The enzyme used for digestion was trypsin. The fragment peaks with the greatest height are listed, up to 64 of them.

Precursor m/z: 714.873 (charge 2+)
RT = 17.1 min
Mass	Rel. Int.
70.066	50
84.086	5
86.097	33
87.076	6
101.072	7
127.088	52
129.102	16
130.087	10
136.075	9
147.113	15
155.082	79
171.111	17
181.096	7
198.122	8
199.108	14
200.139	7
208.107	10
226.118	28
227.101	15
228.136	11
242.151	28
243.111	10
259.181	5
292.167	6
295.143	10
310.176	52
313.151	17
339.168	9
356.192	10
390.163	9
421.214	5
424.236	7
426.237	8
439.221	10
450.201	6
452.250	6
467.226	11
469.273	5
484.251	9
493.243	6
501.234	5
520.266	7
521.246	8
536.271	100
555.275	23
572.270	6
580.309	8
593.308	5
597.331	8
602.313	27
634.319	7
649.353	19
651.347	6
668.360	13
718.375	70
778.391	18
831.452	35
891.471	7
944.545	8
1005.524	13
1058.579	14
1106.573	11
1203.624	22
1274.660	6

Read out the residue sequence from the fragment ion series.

Converting the precursor at m/z 714.873 (2+) to neutral mass gives 1427.731 Da.

y ladder from the C-terminus, baseline water + proton = 19.018:
y1 147.113: +128.095 = K
y2 310.176: +163.063 = Y
y3 439.221: +129.045 = E
y4 536.271: +97.050 = P
y5 649.353: +113.082 = L/I
y6 778.391: +129.038 = E
y7 891.471: +113.080 = L/I
y8 1005.524: +114.053 = N
y9 1106.573: +101.049 = T
y10 1203.624: +97.051 = P
y11 1274.660: +71.036 = A
Subtracting the last y ion from MH+: 154.08 = a gap consistent with G + P

Starting from a proton (1.007), the b series reads from the N-terminus:
b2 155.082: +154.075 = a gap consistent with G + P
b3 226.118: +71.036 = A
b 651.347: +425.229 = a gap, left open

Sequence with mass gaps: [154.075]APTNLELPEYK. L stands for leucine or isoleucine, which have the same mass.

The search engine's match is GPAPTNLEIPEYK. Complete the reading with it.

GP accounts for the 154.075 gap (calc. 154.074).
Total: 1427.730 Da calculated, 1427.731 Da from the precursor.

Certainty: 99%
Labelled peaks: 536.271: y4; 155.082: b2; 127.088: a2; 310.176: y2; 70.066: imm(P); 86.097: imm(L/I); 226.118: b3; 602.313: y10++; 555.275: internal PTNLE; 1203.624: y10; 649.353: y5; 778.391: y6; 171.111: internal PT-CO; 313.151: internal PTN; 129.102: y1-H2O; 227.101: internal PE; 147.113: y1; 199.108: internal PT; 1005.524: y8; 668.360: internal PTNLEI; 1106.573: y9; 228.136: internal NL; 439.221: y3; 295.143: internal PTN-H2O; 208.107: b3-H2O; 130.087: y1-NH3; 390.163: internal PEY; 136.075: imm(Y); 426.237: internal PTNL; 198.122: a3; 200.139: internal NL-CO; 891.471: y7; 181.096: internal PT-H2O; 634.319: b7-NH3; 1274.660: y11; 292.167: y2-H2O; 651.347: b7; 593.308: y10-H2O++; 421.214: y3-H2O
Looks chimeric with: GALQNIIPTSSGAAK/2 at m/z 714.39, with 242.151: b3; 484.251: b5; 520.266: y6; 597.331: b6; 718.375: y8; 831.452: y9; 944.545: y10; 1058.579: y11